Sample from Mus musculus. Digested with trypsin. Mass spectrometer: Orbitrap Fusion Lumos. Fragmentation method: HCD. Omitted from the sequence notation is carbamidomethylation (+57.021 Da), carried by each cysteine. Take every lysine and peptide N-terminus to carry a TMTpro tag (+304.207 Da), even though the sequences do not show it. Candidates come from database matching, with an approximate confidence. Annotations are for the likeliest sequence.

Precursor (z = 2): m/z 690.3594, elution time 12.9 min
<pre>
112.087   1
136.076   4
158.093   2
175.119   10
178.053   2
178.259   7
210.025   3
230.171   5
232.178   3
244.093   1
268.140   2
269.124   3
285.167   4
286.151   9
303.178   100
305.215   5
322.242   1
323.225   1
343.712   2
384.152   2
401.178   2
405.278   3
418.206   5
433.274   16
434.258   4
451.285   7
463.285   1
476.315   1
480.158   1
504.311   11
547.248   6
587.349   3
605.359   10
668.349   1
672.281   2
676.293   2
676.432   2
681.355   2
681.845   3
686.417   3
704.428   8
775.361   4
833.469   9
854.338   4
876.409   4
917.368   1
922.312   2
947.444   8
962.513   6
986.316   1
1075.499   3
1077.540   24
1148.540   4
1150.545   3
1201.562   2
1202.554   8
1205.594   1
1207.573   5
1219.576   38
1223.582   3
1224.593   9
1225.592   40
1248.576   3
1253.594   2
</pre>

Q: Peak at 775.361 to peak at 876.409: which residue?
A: The match is threonine (T): gap 101.048, residue mass 101.048.

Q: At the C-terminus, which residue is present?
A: Residue: arginine (R).

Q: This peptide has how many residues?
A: Its length is 9 residues.

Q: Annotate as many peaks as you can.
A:
- imm. R-NH3, 112.087
- y1-NH3, 158.093
- y1, 175.119
- int DQ, 244.093
- y2-H2O, 285.167
- y2-NH3, 286.151
- y2, 303.178
- cleaved tag, 305.215
- y3-NH3, 401.178
- a1, 405.278
- y3, 418.206
- b1, 433.274
- a2, 476.315
- b2, 504.311
- y4, 547.248
- b3-H2O, 587.349
- b3, 605.359
- y5, 676.293
- a4, 676.432
- precursor-H2O++, 681.355
- precursor-NH3++, 681.845
- b4-H2O, 686.417
- b4, 704.428
- y6, 775.361
- b5, 833.469
- y7, 876.409
- y8, 947.444
- b6, 962.513
- b7, 1077.540
- b8, 1205.594

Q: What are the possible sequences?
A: QATVEEDQR (0.99)

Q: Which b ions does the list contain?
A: b1, b2, b3, b4, b5, b6, b7 and b8.

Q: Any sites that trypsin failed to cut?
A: There are none.